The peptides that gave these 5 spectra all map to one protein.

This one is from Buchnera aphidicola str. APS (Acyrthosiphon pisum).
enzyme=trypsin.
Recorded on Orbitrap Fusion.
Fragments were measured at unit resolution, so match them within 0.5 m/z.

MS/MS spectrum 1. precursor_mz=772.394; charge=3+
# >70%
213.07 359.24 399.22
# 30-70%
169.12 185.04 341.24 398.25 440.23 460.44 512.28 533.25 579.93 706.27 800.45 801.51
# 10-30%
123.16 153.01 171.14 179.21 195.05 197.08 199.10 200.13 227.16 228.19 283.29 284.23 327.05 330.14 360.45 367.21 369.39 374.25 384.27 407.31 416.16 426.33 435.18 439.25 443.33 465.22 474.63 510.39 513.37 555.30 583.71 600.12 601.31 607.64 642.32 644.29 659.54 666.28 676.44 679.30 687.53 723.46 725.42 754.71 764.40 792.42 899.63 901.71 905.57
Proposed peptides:
1. VDDYDALIPDADLVINLTPDK 0.99
Interpreted peaks: b3 330.14, y3 359.24, y4-NH3 443.33, y4 460.44, y11++ 600.12, b6 679.30, y6 687.53, y13++ 706.27, b7 792.42, y7 800.45, y7 iso1 801.51, y8 899.63, b8 905.57

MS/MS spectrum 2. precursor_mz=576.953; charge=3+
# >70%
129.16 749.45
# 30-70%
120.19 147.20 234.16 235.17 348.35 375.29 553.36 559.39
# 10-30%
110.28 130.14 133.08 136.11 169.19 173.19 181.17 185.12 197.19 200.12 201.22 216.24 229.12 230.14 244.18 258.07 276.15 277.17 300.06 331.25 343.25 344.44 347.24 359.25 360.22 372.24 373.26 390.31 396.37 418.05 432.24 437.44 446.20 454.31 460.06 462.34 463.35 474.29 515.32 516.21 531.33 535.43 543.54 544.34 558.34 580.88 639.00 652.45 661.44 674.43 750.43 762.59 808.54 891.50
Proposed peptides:
1. TKNTSFETAPVYNEK 0.99
Interpreted peaks: imm. F 120.19, y1-H2O 129.16, imm. Y 136.11, y1 147.20, b2 230.14, y2 276.15, y3-H2O 372.24, y3-NH3 373.26, y6++ 375.29, y3 390.31, b5-NH3 515.32, y4 553.36, y5 652.45, b6-H2O or b12-H2O++ 661.44, y6 749.45, b7 808.54, b8-H2O 891.50

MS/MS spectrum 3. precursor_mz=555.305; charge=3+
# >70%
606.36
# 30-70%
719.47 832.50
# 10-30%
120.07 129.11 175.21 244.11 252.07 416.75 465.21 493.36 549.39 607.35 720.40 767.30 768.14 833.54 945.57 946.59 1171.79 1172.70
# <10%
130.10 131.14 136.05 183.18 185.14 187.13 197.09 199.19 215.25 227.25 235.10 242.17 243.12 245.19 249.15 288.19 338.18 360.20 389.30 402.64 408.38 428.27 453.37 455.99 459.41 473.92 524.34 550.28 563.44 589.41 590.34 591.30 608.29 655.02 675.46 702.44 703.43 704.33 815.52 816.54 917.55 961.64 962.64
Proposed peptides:
1. IQNHPIEIIGC[+57.0215]TLR 0.99
Interpreted peaks: y1 175.21, b2 242.17, y2 288.19, b3-H2O 338.18, y3 389.30, b7++ or y7++ 416.75, b4 493.36, y4 549.39, y4 iso1 550.28, y5-NH3 589.41, y5 606.36, y5 iso1 607.35, y11++ 655.02, a6 675.46, y6-NH3 702.44, y6 719.47, y6 iso1 720.40, y7 or b7 832.50, b8 945.57, b8 iso1 946.59, y8 961.64, y8 iso1 962.64, y10 1171.79, y10 iso1 1172.70

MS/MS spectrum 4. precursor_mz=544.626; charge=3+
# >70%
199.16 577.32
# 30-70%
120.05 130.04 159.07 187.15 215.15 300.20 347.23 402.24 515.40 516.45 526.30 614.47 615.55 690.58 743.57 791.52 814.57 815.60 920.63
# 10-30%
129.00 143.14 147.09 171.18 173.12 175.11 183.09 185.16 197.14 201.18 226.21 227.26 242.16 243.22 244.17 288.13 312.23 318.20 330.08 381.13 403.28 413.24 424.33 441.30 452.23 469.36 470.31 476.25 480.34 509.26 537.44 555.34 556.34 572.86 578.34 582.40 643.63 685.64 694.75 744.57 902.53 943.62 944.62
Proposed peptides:
1. LIQNGWETITESLK 0.99
Interpreted peaks: y1 147.09, imm. W 159.07, a2 199.16, b2 227.26, y2-H2O 242.16, y2-NH3 243.22, y3 347.23, a4 441.30, b4 469.36, y4 476.25, b5-NH3 509.26, b5 526.30, y5 577.32, y5 iso1 578.34, y10++ 582.40, b11++ 643.63, y6 690.58, b13++ 743.57, y7 791.52, y8-H2O 902.53, y8 920.63

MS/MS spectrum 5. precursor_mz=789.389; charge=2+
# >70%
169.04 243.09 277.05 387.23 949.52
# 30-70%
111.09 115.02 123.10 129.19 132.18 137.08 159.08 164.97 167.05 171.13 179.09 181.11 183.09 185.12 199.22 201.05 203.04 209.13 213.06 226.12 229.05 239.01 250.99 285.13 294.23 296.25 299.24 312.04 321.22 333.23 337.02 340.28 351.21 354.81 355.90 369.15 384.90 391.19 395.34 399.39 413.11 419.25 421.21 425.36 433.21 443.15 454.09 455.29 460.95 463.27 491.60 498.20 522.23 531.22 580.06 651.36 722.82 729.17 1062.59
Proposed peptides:
1. NQSWINAIENNFK 0.99
Interpreted peaks: imm. W 159.08, b2 243.09, y2 294.23, b4-H2O 498.20, y4 522.23, y5 651.36, y8 949.52, y9 1062.59

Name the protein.
Ketol-acid reductoisomerase (NADP(+)) (ilvC, P57655).

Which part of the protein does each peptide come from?
NQSWINAIENNFK (75-87), VDDYDALIPDADLVINLTPDK (88-108), LIQNGWETITESLK (252-265), TKNTSFETAPVYNEK (333-347), IQNHPIEIIGCTLR (464-477).

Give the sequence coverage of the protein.
Coverage = 77/490 residues = 16%.